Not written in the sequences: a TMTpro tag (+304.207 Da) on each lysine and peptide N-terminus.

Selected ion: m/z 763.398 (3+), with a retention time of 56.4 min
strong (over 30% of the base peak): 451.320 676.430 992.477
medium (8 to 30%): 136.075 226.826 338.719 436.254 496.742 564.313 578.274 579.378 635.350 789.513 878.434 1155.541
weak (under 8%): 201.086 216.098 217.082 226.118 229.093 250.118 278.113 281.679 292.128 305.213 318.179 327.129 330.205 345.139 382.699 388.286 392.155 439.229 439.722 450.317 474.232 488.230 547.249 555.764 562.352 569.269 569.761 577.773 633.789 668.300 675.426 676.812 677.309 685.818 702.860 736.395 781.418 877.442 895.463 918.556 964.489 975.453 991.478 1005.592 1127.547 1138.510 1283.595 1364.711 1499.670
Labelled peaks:
676.430,y3+
992.477,b6+
451.320,y1+
338.719,y3++
635.350,b3+
564.313,b2+
878.434,b5+
1155.541,b7+
579.378,y2+
136.075,Imm-Y
436.254,b1+
789.513,y4+
975.453,b6-NH3+
562.352,y2-NH3+
1127.547,a7+
1005.592,y6+
330.205,y3-NH3++
1283.595,b8+
327.129,int. QSE-H2O
305.213,intact tag
292.128,int. YQ
964.489,a6+
392.155,int. NNY
229.093,int. NN
345.139,int. QSE
226.118,int. PQ
217.082,int. SE
1499.670,b10+
1138.510,b7-NH3+
281.679,y2-NH3++
216.098,int. QS
250.118,int. NY-CO
278.113,int. NY
918.556,y5+
201.086,int. AE
Leading candidate: MQAENNYQSELPQK
Assignment confidence: leaning
Next best: MQAENNYQSEIPQK (doubtful)

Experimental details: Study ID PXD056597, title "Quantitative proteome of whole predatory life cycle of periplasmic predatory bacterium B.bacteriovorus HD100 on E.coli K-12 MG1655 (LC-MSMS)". Source species: Bdellovibrio bacteriovorus HD100. Sample details: strain: HD100 and K-12 MG1655; material: cell pellet; genotype: wild type; medium: Ca/HEPES buffer. The peptides result from digestion with trypsin. The data come from Orbitrap Fusion Lumos.